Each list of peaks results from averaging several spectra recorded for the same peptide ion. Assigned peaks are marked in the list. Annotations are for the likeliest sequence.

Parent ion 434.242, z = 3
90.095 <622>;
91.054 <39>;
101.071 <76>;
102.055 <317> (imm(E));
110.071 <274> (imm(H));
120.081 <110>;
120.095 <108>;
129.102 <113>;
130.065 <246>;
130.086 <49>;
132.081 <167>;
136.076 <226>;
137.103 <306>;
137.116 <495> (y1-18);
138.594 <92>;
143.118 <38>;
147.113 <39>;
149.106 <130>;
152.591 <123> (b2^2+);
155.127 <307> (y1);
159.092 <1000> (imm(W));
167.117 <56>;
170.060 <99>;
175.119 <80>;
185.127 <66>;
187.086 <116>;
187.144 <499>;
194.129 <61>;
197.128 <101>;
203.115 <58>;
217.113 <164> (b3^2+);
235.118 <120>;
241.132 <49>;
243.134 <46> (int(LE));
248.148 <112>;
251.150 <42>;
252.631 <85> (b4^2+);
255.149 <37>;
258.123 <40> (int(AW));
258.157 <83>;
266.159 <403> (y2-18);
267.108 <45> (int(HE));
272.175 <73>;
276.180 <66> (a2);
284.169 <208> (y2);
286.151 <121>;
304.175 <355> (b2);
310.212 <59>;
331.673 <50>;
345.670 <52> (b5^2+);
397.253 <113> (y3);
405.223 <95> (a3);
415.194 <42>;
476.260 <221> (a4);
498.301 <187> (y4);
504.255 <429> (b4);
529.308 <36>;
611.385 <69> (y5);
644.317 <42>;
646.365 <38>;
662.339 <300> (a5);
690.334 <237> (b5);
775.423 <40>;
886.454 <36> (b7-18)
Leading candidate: R(+10)HEAWITLEK(+8)
How sure: 99%
Mods: a heavy SILAC label on R1 and a heavy SILAC label on K10 | Calculated mass: 1299.7054 Da | Explained intensity: 56% | Bonds covered: 8 of 9 | Source protein: Small ribosomal subunit protein bS1 (rpsA, P0AG67) | Location: 91-100 | Species: Escherichia coli | Residues the ladder does not order: R1-H2

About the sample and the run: Species of origin: Escherichia coli. These are HCD spectra.